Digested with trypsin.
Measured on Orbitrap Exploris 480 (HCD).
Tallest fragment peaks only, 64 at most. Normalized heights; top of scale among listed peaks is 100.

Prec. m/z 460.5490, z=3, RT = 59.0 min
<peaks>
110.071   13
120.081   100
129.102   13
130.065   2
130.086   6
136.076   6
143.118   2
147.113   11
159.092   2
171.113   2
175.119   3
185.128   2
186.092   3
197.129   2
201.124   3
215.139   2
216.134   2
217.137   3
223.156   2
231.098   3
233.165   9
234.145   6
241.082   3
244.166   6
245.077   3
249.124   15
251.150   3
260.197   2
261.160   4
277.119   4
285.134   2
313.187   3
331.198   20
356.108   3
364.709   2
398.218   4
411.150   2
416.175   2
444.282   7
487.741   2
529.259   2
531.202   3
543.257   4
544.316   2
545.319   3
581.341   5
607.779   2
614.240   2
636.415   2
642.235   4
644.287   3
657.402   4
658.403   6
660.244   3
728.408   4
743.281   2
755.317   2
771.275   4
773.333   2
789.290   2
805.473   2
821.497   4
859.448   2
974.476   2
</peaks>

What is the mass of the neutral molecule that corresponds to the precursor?
1378.625 Da, calculated as (m/z − 1.00728) × 3.

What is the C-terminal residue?
K, lysine.

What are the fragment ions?
110.07 is H immonium; 120.08 is F immonium; 129.10 is y1-18; 130.09 is y1-17; 147.11 is y1; 216.13 is y2-18; 223.16 is internal HL-28; 234.15 is y2; 245.08 is internal ED; 249.12 is a2; 251.15 is internal HL; 277.12 is b2; 285.13 is internal FH; 313.19 is y3-18; 331.20 is y3; 364.71 is y6^2+; 398.22 is internal FHL; 416.18 is internal MFH; 444.28 is y4; 487.74 is y8^2+; 529.26 is internal MFHL; 531.20 is internal DMFH; 543.26 is y9-18^2+; 581.34 is y5; 607.78 is y10-18^2+; 728.41 is y6; 859.45 is y7; 974.48 is y8

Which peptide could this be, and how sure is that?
{"FEEDMFHLPSK": "99%"}

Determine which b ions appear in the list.
b2.

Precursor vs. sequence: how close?
+1.8 ppm, based on a calculated m/z of 460.5482.

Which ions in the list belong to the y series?
y1, y2, y3, y4, y5, y6, y7 and y8.

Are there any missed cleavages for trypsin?
No.